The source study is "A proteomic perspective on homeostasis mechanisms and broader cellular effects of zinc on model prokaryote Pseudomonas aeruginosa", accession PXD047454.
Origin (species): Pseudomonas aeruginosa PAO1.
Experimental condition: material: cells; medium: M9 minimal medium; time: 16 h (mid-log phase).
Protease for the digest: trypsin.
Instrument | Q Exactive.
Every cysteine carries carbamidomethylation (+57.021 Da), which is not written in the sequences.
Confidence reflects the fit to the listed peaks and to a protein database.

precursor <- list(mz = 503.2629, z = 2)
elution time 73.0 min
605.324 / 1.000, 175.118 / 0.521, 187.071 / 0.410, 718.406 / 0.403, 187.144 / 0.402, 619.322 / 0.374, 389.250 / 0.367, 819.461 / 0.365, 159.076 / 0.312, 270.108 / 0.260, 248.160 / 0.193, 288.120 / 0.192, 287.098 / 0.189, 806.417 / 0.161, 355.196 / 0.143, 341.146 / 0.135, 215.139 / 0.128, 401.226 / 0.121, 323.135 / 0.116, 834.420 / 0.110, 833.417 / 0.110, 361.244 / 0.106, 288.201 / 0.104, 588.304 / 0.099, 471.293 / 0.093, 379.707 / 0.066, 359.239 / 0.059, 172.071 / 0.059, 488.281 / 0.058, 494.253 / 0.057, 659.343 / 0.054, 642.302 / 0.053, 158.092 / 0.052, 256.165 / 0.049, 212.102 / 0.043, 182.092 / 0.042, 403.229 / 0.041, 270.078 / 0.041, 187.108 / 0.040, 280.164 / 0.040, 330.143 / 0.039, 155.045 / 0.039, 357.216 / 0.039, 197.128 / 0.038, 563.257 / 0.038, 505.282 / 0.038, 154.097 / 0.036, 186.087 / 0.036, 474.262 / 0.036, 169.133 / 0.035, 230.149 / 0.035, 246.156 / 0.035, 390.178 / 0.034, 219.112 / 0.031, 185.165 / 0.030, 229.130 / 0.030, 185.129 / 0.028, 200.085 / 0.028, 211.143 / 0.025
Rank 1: GETLTDTLR, confident, 99%
Mods: none
Chemical formula: C41H72N12O17
Calculated monoisotopic mass: 1004.5138 Da
Bond coverage: 6 of 8
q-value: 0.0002
Source protein: Aspartate carbamoyltransferase catalytic subunit (pyrB, Q59653)
Neutral mass: 1004.511 Da
Peak annotations: 158.092 [y1-NH3]; 159.076 [a2]; 175.118 [y1]; 187.071 [b2]; 187.144 [TL-CO internal]; 197.128 [TL-H2O internal]; 215.139 [TL internal]; 270.108 [b3-H2O]; 288.120 [b3]; 288.201 [y2]; 389.250 [y3]; 401.226 [y7-H2O++]; 494.253 [p-H2O++]; 588.304 [y5-NH3]; 605.324 [y5]; 718.406 [y6]; 819.461 [y7]